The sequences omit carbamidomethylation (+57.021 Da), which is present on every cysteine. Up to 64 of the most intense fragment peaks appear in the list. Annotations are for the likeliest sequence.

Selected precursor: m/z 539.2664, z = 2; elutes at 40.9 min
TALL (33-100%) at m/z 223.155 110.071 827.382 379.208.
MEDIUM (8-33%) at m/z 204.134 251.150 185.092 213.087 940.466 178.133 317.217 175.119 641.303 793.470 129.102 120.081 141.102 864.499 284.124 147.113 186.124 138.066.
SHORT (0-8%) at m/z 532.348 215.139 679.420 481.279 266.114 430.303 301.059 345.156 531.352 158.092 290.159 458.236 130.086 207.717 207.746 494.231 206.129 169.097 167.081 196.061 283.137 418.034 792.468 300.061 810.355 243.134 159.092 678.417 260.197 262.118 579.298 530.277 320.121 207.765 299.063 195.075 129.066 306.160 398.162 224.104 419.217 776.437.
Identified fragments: {"175.119": "y1 +R", "379.208": "y3 +GF", "494.231": "y4 +D", "641.303": "y5 +F", "827.382": "y6 +W", "940.466": "y7 +I", "251.150": "b2 +HI", "158.092": "y1-NH3", "810.355": "y6-NH3", "419.217": "b3-H2O", "223.155": "a2", "320.121": "int FDG", "110.071": "imm H", "120.081": "imm F", "159.092": "imm W"}
Possible sequences:
#1 HIWFDGFR (confidence 0.99)
Mods: none
Formula: C53H68N14O11
Monoisotopic mass: 1076.5192 Da
Precursor mass error: -0.9 ppm
Bond coverage: 6 of 7

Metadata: Peptides were generated by digestion with trypsin. Instrument: Q Exactive; fragmentation: HCD.